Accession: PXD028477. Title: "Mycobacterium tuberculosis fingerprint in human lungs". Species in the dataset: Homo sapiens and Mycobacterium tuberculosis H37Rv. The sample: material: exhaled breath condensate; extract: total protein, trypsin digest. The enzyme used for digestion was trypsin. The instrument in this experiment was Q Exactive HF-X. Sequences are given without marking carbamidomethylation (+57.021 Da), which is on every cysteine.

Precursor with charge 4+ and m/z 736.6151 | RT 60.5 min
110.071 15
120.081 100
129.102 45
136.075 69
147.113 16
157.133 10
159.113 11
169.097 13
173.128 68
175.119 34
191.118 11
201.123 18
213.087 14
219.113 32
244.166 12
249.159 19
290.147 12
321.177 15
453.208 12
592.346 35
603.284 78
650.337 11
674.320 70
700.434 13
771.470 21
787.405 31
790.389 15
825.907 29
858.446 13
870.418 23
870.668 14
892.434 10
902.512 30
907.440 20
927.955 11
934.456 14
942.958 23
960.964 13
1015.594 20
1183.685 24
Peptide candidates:
1. EGSQGSHVYTK[Hex]ALLAYAFALAGNQER - 0.25
2. something unlisted - 0.75
Precursor neutral mass: 2942.431 Da
Annotated peaks:
mz,ion
120.081,imm F
603.284,y5
674.320,y6
136.075,imm Y
175.119,y1
219.113,internal AF
787.405,y7
110.071,imm H
934.456,b16(2+)
858.446,y8
960.964,b17-H2O(2+)
290.147,internal AFA
191.118,internal AF-CO